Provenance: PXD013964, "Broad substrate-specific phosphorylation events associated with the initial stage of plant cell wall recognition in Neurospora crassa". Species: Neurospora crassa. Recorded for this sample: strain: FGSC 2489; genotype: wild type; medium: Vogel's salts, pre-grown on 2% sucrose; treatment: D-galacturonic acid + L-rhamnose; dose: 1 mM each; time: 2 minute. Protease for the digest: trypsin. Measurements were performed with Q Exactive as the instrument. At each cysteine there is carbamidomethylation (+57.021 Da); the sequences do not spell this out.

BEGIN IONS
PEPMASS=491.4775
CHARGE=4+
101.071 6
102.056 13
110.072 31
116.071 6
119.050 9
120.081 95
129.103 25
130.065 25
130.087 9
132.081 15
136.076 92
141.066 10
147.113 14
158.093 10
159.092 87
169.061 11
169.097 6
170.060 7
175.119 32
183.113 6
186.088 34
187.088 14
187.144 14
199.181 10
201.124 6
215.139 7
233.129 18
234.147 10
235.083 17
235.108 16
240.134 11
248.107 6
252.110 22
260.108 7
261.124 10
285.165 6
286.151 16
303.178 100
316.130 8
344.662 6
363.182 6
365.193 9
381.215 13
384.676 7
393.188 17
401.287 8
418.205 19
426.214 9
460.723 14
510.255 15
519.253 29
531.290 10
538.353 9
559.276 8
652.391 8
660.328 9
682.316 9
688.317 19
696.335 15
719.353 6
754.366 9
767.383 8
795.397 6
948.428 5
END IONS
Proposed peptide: NHIGHEPYFWYTDQR, 0.99
PTMs: none; Formula: C91H119N25O25; Matched intensity: 61%; Protein: asparagine--tRNA ligase (NCU06457, Q7RYW2); Species: Neurospora crassa; Measured neutral mass: 1961.881 Da; Order taken from the database: N1-H2, G4-H5, F9-W10
Fragment assignments:
y1: 175.119
y2: 303.178
y3: 418.205
y4: 519.253
y5: 682.316
b2: 252.110
b3: 365.193
b5: 559.276
b6: 688.317
b6²⁺: 344.662
b7²⁺: 393.188
b8: 948.428
y1-NH3: 158.093
y2-H2O: 285.165
y2-NH3: 286.151
b2-NH3: 235.083
b7-NH3²⁺: 384.676
internal-PY-CO: 233.129
internal-PY: 261.124
Q immonium: 101.071
E immonium: 102.056
H immonium: 110.072
F immonium: 120.081
Y immonium: 136.076
W immonium: 159.092